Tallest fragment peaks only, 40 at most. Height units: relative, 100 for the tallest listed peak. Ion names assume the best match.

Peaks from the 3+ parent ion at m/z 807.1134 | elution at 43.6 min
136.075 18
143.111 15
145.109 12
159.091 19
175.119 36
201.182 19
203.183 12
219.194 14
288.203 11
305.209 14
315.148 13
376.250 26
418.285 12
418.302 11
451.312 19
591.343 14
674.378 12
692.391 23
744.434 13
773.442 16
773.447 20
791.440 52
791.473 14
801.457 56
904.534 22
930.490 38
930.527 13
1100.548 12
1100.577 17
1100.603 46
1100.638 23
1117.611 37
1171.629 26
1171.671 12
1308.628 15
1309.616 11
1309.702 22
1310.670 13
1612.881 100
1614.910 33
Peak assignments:
175.119,y1 +R
288.203,y2 +L
744.434,y7
801.457,y8 +G
930.490,y9 +E
1100.603,y11 +GL
1171.629,y12 +A
376.250,b1 +(+304.21)-A
591.343,b4 +GSA
692.391,b5 +T
904.534,b7 +VL
674.378,b5-H2O
773.447,b6-H2O
1117.611,b10-H2O
Candidate sequences:
1. (+304.21)-AGSATVLSGSIAGLEGGSQLALR	99%
Mods: an iTRAQ 8-plex tag on the N-terminus | Formula: C96[13C]7H179N30[15N]O35 | Calculated monoisotopic mass: 2418.3385 Da | Explained intensity: 42% | Species: Felis catus | Measured neutral mass: 2418.318 Da | Residues whose order the peaks leave open: G2-A4, V6-L7, S8-I11, G13-L14, G17-A21

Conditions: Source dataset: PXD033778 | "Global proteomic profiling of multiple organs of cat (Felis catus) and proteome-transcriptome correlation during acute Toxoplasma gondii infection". The biological material was derived from Felis catus. Sample details: time: 7 days post-infection. The protease used was trypsin. Instrument of acquisition: TripleTOF 5600.